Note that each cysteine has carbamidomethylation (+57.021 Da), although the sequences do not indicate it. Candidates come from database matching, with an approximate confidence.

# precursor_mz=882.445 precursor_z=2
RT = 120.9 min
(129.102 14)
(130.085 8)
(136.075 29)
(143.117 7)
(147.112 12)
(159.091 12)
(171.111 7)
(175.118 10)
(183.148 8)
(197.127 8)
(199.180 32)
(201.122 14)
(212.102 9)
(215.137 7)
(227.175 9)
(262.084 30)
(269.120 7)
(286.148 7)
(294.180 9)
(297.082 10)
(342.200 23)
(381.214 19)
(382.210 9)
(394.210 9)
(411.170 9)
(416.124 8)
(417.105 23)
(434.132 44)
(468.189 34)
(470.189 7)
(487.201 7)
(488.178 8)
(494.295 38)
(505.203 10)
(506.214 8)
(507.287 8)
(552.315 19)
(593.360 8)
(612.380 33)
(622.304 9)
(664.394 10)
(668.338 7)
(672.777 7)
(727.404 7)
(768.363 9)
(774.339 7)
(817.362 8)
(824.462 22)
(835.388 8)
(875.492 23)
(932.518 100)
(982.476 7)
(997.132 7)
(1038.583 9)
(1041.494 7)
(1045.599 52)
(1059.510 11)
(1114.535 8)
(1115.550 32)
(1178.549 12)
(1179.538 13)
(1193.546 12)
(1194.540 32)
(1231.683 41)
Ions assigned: 129.10: y1-H2O, 130.09: y1-NH3, 143.12: int. LG-CO, 147.11: y1, 159.09: W immonium, 171.11: int. LG, 201.12: int. LS, 212.10: int. PN, 262.08: b2, 294.18: y2, 381.21: y3, 382.21: int. LGPN, 416.12: b4-H2O, 417.11: b4-NH3, 434.13: b4, 494.30: y4, 593.36: y5, 664.39: y6, 768.36: b7-CH4SO, 875.49: y8, 932.52: y9, 1045.60: y10, 1231.68: y11
Interpretation: M(ox)NGDVWLGPNAVLSFK, firm
PTMs: oxidation on M1
Calculated monoisotopic mass: 1762.8712 Da
Explained intensity: 49%
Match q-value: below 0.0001
Taxon: Mytilus edulis
Observed mass: 1762.875 Da
Residues the ladder does not order: M1-N2, G3-D4, P9-N10

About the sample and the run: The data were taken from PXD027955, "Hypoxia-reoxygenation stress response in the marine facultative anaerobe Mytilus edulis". Material from Mytilus edulis was analysed. Recorded for this sample: material: digestive gland mitochondria; extract: phosphoprotein enrichment; treatment: normoxic control. Enzyme: trypsin. The peptides were measured on Q Exactive.